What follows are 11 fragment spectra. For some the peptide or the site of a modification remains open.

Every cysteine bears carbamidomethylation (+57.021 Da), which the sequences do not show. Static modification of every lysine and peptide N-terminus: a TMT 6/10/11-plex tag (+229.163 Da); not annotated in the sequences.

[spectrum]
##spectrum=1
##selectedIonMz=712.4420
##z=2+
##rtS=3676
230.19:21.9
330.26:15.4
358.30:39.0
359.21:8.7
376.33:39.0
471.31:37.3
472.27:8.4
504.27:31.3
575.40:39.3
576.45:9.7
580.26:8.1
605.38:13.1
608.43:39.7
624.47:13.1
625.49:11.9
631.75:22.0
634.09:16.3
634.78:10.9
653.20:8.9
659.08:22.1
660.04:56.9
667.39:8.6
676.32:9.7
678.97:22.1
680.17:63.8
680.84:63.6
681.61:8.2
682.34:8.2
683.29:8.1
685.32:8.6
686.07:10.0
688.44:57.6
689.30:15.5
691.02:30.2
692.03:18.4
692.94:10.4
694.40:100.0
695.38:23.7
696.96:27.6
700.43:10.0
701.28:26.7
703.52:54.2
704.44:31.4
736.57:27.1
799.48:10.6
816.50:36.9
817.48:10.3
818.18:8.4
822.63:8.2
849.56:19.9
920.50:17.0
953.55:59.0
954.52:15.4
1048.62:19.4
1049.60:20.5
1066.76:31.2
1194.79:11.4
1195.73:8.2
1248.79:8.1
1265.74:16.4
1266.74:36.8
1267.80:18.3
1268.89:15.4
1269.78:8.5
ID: QIHQIAQK, confident, 99%
Assigned peaks: 330.26: a1, 358.30: b1, 359.21: b1 13C, 376.33: y1, 471.31: b2, 472.27: b2 13C, 504.27: y2, 575.40: y3, 576.45: y3 13C, 608.43: b3, 688.44: y4, 689.30: y4 13C, 703.52: precursor-H2O++, 736.57: b4, 799.48: y5-NH3, 816.50: y5, 817.48: y5 13C, 849.56: b5, 920.50: b6, 953.55: y6, 954.52: y6 13C, 1048.62: b7, 1066.76: y7

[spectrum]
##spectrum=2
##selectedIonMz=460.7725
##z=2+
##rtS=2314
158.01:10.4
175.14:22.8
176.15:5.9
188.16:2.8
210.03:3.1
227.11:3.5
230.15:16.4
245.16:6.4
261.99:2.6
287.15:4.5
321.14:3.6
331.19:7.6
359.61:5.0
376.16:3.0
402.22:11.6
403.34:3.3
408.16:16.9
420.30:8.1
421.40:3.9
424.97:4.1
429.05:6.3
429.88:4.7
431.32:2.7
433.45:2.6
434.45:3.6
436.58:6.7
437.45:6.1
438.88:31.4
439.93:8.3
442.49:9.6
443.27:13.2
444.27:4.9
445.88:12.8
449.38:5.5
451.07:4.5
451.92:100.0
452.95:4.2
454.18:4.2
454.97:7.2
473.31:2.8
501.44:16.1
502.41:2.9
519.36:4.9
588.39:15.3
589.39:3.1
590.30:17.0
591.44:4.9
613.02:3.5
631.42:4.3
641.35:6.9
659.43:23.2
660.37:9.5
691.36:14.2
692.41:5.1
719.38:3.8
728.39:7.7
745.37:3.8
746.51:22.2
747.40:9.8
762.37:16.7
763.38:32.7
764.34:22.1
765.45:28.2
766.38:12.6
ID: TAVSASR, confident, 99%
Assigned peaks: 175.14: y1, 245.16: y2-NH3, 331.19: b1, 402.22: b2 or y4-H2O, 420.30: y4, 451.92: precursor-H2O++, 473.31: a3, 501.44: b3, 502.41: b3 13C, 519.36: y5, 588.39: b4, 589.39: b4 13C, 590.30: y6, 591.44: y6 13C, 631.42: a5, 641.35: b5-H2O, 659.43: b5, 660.37: b5 13C, 728.39: b6-H2O, 746.51: b6, 747.40: b6 13C

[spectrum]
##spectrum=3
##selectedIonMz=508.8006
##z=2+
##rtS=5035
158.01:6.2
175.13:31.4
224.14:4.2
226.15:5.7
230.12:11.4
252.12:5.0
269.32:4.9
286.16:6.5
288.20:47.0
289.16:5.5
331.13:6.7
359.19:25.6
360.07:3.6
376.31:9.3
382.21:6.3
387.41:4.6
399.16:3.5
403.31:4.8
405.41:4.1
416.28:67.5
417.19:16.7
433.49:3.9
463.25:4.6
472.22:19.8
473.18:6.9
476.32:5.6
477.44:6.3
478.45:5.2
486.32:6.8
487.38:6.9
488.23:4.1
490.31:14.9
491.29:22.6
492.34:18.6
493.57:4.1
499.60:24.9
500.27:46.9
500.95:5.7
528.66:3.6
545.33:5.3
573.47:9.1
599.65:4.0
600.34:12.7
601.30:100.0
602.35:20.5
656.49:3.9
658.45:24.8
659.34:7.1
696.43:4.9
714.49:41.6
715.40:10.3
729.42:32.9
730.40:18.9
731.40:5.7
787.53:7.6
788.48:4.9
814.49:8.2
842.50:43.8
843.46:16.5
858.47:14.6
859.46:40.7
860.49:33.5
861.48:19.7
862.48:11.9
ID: DAIAEIR, tentative, 55%
Assigned peaks: 158.01: y1-NH3, 175.13: y1, 288.20: y2, 416.28: b2, 500.27: precursor-H2O++, 600.34: b4, 601.30: y5, 602.35: y5 13C, 729.42: b5, 730.40: b5 13C, 814.49: a6, 842.50: b6, 843.46: b6 13C

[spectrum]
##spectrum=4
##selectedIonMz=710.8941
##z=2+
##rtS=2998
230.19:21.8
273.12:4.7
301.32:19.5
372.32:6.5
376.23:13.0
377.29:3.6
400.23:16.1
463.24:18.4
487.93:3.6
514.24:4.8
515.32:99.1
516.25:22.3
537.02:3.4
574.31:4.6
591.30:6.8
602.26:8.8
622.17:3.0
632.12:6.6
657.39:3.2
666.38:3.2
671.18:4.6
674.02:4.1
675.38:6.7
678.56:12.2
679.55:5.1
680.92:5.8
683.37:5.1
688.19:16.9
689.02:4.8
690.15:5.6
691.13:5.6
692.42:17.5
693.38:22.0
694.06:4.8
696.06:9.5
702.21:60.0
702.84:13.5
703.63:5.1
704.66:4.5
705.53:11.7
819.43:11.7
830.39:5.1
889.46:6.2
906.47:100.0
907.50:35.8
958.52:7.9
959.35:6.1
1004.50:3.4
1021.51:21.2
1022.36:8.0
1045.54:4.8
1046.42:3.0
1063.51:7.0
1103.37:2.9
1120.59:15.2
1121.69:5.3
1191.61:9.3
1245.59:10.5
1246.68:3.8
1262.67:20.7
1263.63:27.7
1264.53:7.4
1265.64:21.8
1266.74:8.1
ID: AVDSNNQSK, confident, 99%
Assigned peaks: 273.12: a1, 301.32: b1, 372.32: a2, 376.23: y1, 377.29: y1 13C, 400.23: b2, 463.24: y2, 515.32: b3, 516.25: b3 13C, 591.30: y3, 602.26: b4, 702.21: precursor-H2O++, 702.84: precursor-NH3++, 705.53: y4, 819.43: y5, 830.39: b6, 889.46: y6-NH3, 906.47: y6, 907.50: y6 13C, 958.52: b7, 959.35: b7 13C, 1004.50: y7-NH3, 1021.51: y7, 1022.36: y7 13C, 1045.54: b8, 1046.42: b8 13C, 1120.59: y8, 1121.69: y8 13C

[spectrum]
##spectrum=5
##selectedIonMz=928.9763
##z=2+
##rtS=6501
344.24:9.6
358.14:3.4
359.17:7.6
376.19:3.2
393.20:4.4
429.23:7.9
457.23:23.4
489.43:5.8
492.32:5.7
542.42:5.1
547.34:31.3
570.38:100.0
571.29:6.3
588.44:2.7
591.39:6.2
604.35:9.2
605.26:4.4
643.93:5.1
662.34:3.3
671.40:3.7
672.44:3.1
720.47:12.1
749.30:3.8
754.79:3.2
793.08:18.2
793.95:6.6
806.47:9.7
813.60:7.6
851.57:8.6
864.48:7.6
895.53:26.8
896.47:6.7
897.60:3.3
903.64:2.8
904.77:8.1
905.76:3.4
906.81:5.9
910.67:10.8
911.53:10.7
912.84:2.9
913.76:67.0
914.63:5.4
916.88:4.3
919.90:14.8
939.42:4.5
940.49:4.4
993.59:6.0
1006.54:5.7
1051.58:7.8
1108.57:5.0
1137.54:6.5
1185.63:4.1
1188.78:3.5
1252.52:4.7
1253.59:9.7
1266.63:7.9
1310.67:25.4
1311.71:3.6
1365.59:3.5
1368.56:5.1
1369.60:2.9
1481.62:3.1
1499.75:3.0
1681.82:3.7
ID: GDTFVDCTGADIK, fairly confident, 90%
Assigned peaks: 359.17: y1-NH3, 376.19: y1, 489.43: y2, 604.35: y3, 605.26: y3 13C, 749.30: b5, 864.48: b6, 919.90: precursor-H2O++, 993.59: y7, 1006.54: b7-H2O, 1108.57: y8, 1253.59: b10, 1368.56: b11, 1369.60: b11 13C, 1481.62: b12

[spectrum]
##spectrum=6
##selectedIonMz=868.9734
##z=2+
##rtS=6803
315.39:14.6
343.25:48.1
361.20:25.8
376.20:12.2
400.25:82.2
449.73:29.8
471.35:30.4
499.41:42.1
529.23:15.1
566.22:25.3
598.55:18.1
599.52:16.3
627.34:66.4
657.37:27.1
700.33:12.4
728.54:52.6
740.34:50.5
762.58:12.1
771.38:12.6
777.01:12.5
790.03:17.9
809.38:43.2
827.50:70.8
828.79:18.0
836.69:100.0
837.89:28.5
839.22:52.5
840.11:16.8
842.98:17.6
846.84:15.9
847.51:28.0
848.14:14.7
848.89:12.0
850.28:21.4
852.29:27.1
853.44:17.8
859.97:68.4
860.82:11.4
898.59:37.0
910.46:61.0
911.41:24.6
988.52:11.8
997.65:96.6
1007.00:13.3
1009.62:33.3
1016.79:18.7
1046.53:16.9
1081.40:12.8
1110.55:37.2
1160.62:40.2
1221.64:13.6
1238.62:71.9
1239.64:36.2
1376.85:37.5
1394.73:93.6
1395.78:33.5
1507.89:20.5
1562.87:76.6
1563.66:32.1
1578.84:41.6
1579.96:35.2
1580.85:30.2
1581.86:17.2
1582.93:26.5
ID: LGVQTVAVYSEADR, confident, 99%
Assigned peaks: 315.39: a1, 343.25: b1, 361.20: y3, 400.25: b2, 471.35: a3, 499.41: b3, 627.34: b4, 728.54: b5, 740.34: y6, 827.50: b6, 839.22: y7, 840.11: y7 13C, 859.97: precursor-H2O++, 898.59: b7, 910.46: y8, 911.41: y8 13C, 997.65: b8, 1009.62: y9, 1110.55: y10, 1160.62: b9, 1221.64: y11-NH3, 1238.62: y11, 1239.64: y11 13C, 1376.85: b11, 1394.73: y13, 1395.78: y13 13C, 1562.87: b13

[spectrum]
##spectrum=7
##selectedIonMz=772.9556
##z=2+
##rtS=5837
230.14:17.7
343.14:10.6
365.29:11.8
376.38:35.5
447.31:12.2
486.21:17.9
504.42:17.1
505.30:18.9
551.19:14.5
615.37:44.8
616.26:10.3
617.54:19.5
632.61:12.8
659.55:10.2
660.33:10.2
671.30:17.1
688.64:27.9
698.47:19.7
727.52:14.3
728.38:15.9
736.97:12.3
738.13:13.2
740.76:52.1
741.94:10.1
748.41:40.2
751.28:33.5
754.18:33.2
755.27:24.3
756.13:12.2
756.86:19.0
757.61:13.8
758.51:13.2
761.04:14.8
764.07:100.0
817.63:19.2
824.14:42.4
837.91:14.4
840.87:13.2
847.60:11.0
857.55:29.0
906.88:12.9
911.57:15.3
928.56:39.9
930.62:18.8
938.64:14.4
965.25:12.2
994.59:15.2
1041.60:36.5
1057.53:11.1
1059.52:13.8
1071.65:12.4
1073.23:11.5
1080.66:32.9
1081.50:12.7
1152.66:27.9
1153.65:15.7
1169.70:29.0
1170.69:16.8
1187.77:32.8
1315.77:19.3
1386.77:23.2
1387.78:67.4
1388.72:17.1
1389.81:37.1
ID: QQELEALQK, confident, 99%
Assigned peaks: 376.38: y1, 504.42: y2, 615.37: b3, 616.26: b3 13C, 617.54: y3, 688.64: y4, 728.38: b4, 764.07: precursor-H2O++, 817.63: y5, 857.55: b5, 911.57: b6-NH3, 928.56: b6, 930.62: y6, 1041.60: b7, 1152.66: b8-NH3, 1153.65: b8-NH3 13C, 1169.70: b8, 1170.69: b8 13C, 1187.77: y8

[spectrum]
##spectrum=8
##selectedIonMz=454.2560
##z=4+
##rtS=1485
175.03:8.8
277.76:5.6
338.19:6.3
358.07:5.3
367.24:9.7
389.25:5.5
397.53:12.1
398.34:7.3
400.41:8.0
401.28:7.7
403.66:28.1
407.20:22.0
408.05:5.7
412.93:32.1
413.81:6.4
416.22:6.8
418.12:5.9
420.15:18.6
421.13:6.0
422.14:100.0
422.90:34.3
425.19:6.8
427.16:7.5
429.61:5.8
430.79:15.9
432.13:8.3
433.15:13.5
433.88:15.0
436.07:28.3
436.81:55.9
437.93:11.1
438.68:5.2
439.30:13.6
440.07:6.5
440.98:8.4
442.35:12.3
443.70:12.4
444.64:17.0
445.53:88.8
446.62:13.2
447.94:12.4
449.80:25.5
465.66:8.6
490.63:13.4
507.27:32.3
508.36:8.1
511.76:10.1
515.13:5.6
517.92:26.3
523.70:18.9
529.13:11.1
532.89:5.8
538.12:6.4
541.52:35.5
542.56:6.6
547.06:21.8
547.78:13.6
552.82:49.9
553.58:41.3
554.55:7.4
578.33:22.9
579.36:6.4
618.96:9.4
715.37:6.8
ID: DRKPGSHASSSAR, fairly confident, 95%
Assigned peaks: 175.03: y1, 412.93: b7+++, 420.15: y4, 421.13: y4 13C, 436.81: b8+++, 449.80: precursor-H2O++++, 507.27: y5, 508.36: y5 13C, 541.52: b6-H2O++ or b12-H2O+++, 578.33: y6, 579.36: y6 13C, 618.96: b7++, 715.37: y7

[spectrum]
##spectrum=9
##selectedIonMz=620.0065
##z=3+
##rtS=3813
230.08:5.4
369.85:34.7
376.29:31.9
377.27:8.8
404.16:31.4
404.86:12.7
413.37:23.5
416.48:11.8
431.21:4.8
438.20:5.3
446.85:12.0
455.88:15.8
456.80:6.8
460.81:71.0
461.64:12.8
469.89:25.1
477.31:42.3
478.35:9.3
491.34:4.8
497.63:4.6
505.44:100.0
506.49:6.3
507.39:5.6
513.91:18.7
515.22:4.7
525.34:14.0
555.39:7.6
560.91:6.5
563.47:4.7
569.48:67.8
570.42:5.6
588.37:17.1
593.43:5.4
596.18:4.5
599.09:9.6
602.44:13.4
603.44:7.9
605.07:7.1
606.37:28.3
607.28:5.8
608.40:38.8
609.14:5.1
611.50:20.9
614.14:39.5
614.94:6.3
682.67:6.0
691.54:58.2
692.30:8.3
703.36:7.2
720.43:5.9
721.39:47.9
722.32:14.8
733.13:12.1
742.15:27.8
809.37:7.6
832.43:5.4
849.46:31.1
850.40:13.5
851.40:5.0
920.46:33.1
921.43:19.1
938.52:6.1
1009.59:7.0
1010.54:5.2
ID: SAHVNSLAQDETK, confident, 99%
Assigned peaks: 369.85: b5++, 376.29: y1, 377.27: y1 13C, 413.37: b6++, 460.81: y6++, 469.89: b7++, 477.31: y2, 478.35: y2 13C, 505.44: b8++, 525.34: b3, 569.48: b9++, 588.37: y3-H2O, 606.37: y3, 607.28: y3 13C, 614.14: precursor-H2O+++, 691.54: b11++, 703.36: y4-H2O, 720.43: b5-H2O, 721.39: y4, 722.32: y4 13C, 742.15: b12++, 832.43: y5-NH3, 849.46: y5, 850.40: y5 13C, 920.46: y6, 921.43: y6 13C, 938.52: b7, 1009.59: b8, 1010.54: b8 13C

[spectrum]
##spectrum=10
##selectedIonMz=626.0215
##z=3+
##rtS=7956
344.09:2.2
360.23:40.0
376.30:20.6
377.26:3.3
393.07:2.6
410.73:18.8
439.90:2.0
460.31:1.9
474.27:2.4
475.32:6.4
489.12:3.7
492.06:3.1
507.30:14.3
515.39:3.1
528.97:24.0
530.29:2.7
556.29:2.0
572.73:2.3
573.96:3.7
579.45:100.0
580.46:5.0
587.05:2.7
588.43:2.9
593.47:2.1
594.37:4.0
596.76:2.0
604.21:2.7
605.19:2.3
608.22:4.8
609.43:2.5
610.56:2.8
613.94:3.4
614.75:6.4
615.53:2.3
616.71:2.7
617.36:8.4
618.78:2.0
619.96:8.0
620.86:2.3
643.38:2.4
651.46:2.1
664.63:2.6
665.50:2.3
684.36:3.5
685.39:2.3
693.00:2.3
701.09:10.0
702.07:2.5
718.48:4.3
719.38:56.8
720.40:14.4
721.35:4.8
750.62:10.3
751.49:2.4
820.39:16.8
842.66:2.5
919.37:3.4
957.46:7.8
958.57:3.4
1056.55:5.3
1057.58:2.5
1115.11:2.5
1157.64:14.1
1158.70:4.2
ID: VIELTGDVTPDMK, confident, 99%
Assigned peaks: 360.23: y4++, 376.30: y1, 377.26: y1 13C, 410.73: y5++, 507.30: y2, 528.97: b8++, 579.45: b9++, 619.96: precursor-H2O+++, 684.36: b4, 719.38: y4, 720.40: y4 13C, 820.39: y5, 957.46: b7, 958.57: b7 13C, 1056.55: b8, 1057.58: b8 13C, 1157.64: b9, 1158.70: b9 13C

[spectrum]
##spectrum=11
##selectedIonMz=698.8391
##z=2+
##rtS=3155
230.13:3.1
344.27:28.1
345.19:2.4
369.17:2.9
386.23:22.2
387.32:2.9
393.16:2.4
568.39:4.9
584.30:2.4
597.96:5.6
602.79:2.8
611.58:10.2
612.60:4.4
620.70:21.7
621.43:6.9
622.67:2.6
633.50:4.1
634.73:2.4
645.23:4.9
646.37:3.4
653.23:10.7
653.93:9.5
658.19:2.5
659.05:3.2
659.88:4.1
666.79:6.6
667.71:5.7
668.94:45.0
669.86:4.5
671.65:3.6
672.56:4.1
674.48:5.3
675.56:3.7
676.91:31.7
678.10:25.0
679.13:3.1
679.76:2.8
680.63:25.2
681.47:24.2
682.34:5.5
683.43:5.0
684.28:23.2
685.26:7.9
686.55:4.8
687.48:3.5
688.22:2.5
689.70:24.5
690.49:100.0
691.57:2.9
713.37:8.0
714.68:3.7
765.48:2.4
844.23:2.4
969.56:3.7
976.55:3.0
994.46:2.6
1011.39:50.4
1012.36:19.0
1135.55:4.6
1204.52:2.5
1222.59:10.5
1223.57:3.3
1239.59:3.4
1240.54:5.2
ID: RPTECMMSR, confident, 98%
Assigned peaks: 386.23: b1, 387.32: b1 13C, 393.16: y3, 584.30: b3, 684.28: y5, 685.26: y5 13C, 689.70: precursor-H2O++, 713.37: b4, 994.46: y8-NH3, 1011.39: y8, 1012.36: y8 13C, 1135.55: b7, 1204.52: b8-H2O, 1222.59: b8, 1223.57: b8 13C

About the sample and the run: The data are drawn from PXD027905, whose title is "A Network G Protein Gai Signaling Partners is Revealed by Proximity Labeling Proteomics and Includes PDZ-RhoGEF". Species sampled: Homo sapiens. Peptides were generated by digestion with trypsin. Fragment spectra were generated by CID and measured on Orbitrap Fusion. Fragment m/z values are accurate only to about 0.5.